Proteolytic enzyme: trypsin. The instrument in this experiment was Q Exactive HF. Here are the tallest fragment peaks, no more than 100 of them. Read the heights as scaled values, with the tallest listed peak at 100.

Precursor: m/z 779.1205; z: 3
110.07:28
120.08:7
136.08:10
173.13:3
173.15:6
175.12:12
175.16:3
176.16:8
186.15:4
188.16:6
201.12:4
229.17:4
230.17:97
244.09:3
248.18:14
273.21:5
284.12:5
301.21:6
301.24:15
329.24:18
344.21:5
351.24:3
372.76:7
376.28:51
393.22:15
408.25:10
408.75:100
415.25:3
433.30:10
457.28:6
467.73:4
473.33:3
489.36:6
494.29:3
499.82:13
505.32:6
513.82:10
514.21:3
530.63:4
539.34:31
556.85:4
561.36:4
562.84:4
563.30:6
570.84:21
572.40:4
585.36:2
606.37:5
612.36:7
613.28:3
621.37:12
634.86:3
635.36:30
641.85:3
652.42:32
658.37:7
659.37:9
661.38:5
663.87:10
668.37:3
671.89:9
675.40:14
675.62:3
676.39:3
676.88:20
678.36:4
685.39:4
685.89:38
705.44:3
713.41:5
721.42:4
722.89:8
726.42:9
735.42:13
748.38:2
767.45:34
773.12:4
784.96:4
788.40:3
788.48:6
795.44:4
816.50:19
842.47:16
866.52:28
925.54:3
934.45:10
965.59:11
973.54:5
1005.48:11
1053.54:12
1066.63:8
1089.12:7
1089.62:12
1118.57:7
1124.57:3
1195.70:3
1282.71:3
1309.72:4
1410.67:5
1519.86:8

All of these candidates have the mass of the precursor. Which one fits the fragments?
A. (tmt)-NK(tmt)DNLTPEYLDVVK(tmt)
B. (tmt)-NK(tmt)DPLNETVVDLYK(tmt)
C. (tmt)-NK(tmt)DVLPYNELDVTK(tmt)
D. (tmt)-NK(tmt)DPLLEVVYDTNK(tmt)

B; (tmt)-NK(tmt)DPLNETVVDLYK(tmt). Per candidate, the matched b and y ions number 9 for A, 21 for B, 6 for C and 9 for D.

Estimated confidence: confident
Identified fragments:
136.08 immonium Y
173.13 int(TV-CO)
201.12 int(TV)
230.17 tag ion
244.09 int(NE)
344.21 b1
351.24 b2²⁺
376.28 y1
408.75 b3²⁺
457.28 b4²⁺
513.82 b5²⁺
539.34 y2
570.84 b6²⁺
635.36 b7²⁺
652.42 y3
676.88 b8-H2O²⁺
685.89 b8²⁺
726.42 b9-H2O²⁺
735.42 b9²⁺
767.45 y4
773.12 p-H2O³⁺
784.96 b10²⁺
816.50 b3
842.47 b11²⁺
866.52 y5
965.59 y6
1066.63 y7
1309.72 y9
1519.86 y11